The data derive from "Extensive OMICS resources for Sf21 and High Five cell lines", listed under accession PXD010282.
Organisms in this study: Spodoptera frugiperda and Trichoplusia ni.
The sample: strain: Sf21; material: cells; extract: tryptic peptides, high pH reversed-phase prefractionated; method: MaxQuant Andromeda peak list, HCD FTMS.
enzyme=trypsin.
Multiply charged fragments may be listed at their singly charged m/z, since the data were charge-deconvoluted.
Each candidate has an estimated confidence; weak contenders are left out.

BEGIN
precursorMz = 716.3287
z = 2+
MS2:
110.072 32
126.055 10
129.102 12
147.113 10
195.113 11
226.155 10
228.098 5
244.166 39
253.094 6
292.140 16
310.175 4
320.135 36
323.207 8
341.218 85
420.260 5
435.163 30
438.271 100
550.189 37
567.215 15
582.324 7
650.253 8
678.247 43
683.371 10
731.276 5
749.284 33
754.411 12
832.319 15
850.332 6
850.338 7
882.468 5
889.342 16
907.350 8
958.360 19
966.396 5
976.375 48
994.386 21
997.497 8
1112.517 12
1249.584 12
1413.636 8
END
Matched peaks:
Imm-H: 110.072
y1-18: 129.102
y1: 147.113
internal-PP: 195.113
y2-18: 226.155
y2: 244.166
internal-HD: 253.094
a3: 292.140
b3: 320.135
y3-18: 323.207
y3: 341.218
y4-18: 420.260
b4: 435.163
y4: 438.271
b5: 550.189
y6: 582.324
a6: 650.253
b6: 678.247
y7: 683.371
b7-18: 731.276
b7: 749.284
y8: 754.411
b8-18: 832.319
b8: 850.332
y9: 882.468
b9-18: 889.342
b9: 907.350
a10: 966.396
b10-18: 976.375
b10: 994.386
y10: 997.497
y11: 1112.517
y12: 1249.584
Candidates, best first:
* [Gln->pyro-Glu]-QAHDDQATGSPPPK (confidence 99%)
Modified residues: cyclisation to pyroglutamate on the N-terminus
Molecular formula: C60H90N18O23
Share of listed intensity explained: 91%
Bond coverage: 12 of 13
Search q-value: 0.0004
Residues whose order the peaks leave open: Q1-A2